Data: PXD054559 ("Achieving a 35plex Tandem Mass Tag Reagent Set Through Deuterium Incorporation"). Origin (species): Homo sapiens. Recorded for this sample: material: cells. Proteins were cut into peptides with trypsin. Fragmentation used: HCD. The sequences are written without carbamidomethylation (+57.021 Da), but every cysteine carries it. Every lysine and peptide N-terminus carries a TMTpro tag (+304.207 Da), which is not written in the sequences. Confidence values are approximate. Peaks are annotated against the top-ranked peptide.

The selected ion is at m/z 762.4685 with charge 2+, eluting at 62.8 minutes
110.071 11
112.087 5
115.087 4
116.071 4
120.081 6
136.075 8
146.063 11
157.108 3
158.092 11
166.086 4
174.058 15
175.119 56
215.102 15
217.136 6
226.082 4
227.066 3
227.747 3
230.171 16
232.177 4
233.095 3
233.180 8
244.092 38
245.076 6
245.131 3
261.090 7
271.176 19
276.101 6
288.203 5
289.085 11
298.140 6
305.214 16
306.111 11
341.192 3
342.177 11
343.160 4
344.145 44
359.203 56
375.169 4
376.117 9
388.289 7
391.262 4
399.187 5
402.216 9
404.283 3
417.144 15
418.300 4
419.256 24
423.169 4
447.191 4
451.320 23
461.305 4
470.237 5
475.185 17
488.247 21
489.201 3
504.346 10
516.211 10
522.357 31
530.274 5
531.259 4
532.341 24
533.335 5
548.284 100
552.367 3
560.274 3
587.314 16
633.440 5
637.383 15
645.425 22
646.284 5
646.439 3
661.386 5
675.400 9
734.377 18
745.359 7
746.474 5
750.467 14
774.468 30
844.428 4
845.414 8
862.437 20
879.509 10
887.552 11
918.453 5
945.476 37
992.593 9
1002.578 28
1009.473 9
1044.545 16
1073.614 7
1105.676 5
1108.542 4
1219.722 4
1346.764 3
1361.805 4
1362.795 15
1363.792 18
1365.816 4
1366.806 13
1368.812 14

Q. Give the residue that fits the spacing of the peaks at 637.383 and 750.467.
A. Spacing 113.084 -> leucine or isoleucine (L/I), residue mass 113.084.

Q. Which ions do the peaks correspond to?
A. 451.320 (y1) | 522.357 (y2) | 637.383 (y3) | 750.467 (y4) | 879.509 (y5) | 992.593 (y6) | 1105.676 (y7) | 419.256 (b1) | 532.341 (b2) | 645.425 (b3) | 774.468 (b4) | 887.552 (b5) | 1002.578 (b6) | 1073.614 (b7) | 391.262 (a1) | 504.346 (a2) | 746.474 (a4) | 305.214 (cleaved tag)

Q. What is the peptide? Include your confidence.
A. NLLELDAK
Probability correct: 99%

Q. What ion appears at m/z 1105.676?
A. Ion: y7. m/z: 1105.676. Corresponds to the last 7 residues (LLELDAK), charge 1+.

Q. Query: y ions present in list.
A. y1, y2, y3, y4, y5, y6 and y7.

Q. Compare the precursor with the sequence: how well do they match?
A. The deviation from the calculated m/z of 762.4681 is +0.6 ppm.

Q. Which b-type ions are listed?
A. b1, b2, b3, b4, b5, b6 and b7.